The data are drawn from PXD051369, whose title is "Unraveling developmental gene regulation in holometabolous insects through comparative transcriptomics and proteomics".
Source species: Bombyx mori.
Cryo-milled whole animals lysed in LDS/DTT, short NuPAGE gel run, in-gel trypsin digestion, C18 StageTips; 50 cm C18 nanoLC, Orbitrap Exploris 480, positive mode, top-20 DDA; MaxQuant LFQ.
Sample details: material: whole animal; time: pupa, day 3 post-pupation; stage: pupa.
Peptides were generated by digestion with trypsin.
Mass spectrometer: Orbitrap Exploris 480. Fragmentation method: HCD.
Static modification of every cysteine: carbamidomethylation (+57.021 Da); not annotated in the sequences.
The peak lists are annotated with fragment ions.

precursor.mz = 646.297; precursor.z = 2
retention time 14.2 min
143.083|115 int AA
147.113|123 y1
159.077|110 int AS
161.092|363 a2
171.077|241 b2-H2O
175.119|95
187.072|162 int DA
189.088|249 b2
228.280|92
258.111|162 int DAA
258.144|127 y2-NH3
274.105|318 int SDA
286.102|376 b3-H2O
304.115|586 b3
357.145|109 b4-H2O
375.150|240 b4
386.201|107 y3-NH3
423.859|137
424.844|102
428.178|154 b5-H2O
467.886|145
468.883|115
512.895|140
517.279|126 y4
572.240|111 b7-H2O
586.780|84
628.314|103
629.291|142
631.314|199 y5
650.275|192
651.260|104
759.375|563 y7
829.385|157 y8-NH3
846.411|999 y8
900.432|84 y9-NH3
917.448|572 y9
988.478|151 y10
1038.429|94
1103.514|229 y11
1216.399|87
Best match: TSDAASGANNQQK
Conf.: confident, 99%
Modifications: none
Theoretical neutral mass: 1290.5800 Da
Explained intensity: 81%
Measured neutral mass: 1290.579 Da
Residues the ladder does not order: T1-S2, G7-A8, N10-Q12